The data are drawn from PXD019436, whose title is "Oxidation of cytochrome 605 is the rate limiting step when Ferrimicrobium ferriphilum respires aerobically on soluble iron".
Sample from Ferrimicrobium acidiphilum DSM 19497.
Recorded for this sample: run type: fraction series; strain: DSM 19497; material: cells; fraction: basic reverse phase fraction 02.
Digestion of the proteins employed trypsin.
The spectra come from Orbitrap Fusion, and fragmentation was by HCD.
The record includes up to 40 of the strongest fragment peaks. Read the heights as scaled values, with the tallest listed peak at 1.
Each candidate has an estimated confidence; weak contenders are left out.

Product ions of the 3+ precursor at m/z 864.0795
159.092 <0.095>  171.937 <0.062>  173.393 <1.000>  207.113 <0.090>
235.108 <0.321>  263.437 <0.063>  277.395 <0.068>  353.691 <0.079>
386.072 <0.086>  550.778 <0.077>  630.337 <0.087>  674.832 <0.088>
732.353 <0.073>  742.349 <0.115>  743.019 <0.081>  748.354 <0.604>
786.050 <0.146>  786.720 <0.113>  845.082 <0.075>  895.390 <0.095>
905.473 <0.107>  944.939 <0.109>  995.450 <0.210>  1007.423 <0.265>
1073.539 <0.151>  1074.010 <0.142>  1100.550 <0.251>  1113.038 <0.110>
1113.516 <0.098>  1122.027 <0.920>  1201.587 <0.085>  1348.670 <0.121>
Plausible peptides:
- YALPGVTN[Deamidated]YFDFTPQ[Deamidated]HTASFVGR	high, 85%
PTMs: deamidation on N8 and deamidation on Q15
Elemental formula: C121H168N28O36
Monoisotopic mass: 2589.2176 Da
Cleavages seen: 8 of 22
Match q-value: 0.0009
From protein: Cytochrome c oxidase subunit 2 (ctaC1, A0A0D8FYN9)
Species: Ferrimicrobium acidiphilum
Observed mass: 2589.217 Da
Stretches of unproven order: Y1-A2, P4-V6, N8-F10, P14-R23
Labelled peaks: a2 = 207.11, b2 = 235.11, y10²⁺ = 550.78, y12²⁺ = 674.83, y13²⁺ = 732.35, y20³⁺ = 748.35, y21³⁺ = 786.05, y16²⁺ = 944.94, y17²⁺ = 995.45, y10 = 1100.55, y20-H2O²⁺ = 1113.04, y20-NH3²⁺ = 1113.52, y20²⁺ = 1122.03, y11 = 1201.59, y12 = 1348.67